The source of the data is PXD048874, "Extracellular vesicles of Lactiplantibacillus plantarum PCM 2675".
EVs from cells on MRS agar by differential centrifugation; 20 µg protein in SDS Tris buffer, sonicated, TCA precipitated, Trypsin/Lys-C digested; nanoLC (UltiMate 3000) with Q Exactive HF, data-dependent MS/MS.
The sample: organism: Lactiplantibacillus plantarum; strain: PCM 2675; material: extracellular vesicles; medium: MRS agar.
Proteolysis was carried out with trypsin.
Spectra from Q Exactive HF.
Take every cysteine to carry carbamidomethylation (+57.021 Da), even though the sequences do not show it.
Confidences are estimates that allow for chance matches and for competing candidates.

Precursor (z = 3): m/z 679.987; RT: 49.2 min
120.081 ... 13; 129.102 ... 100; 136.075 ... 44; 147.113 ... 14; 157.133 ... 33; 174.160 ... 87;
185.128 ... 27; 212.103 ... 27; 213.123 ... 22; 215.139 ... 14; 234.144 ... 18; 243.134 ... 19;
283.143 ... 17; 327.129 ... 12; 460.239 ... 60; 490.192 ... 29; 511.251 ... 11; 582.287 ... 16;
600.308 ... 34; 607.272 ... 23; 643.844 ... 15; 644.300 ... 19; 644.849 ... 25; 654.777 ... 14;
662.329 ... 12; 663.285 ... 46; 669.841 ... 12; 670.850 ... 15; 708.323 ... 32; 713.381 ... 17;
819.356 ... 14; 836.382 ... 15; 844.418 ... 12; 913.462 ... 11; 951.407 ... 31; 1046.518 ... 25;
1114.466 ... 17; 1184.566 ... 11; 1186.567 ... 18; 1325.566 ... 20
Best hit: ALADQTLPNYDQTM[+15.9949]PESK [toss-up] or ALADQTIPNYDQTM[+15.9949]PESK [toss-up]
Neutral mass: 2036.939 Da
Peak labels (top candidate):
120.081 ... 13 <?>; 129.102 ... 100 <y1-H2O>; 136.075 ... 44 <imm. Y>; 147.113 ... 14 <y1>; 157.133 ... 33 <a2>; 174.160 ... 87 <?>;
185.128 ... 27 <b2>; 212.103 ... 27 <int. PN>; 213.123 ... 22 <?>; 215.139 ... 14 <int. TL>; 234.144 ... 18 <y2>; 243.134 ... 19 <?>;
283.143 ... 17 <?>; 327.129 ... 12 <?>; 460.239 ... 60 <y4>; 490.192 ... 29 <int. PNYD>; 511.251 ... 11 <?>; 582.287 ... 16 <b6-H2O>;
600.308 ... 34 <?>; 607.272 ... 23 <y5>; 643.844 ... 15 <?>; 644.300 ... 19 <?>; 644.849 ... 25 <?>; 654.777 ... 14 <y11-NH3++>;
662.329 ... 12 <?>; 663.285 ... 46 <y11++>; 669.841 ... 12 <?>; 670.850 ... 15 <?>; 708.323 ... 32 <y6>; 713.381 ... 17 <b7>;
819.356 ... 14 <y7-NH3>; 836.382 ... 15 <y7>; 844.418 ... 12 <?>; 913.462 ... 11 <?>; 951.407 ... 31 <y8>; 1046.518 ... 25 <?>;
1114.466 ... 17 <y9>; 1184.566 ... 11 <b11-H2O>; 1186.567 ... 18 <?>; 1325.566 ... 20 <y11>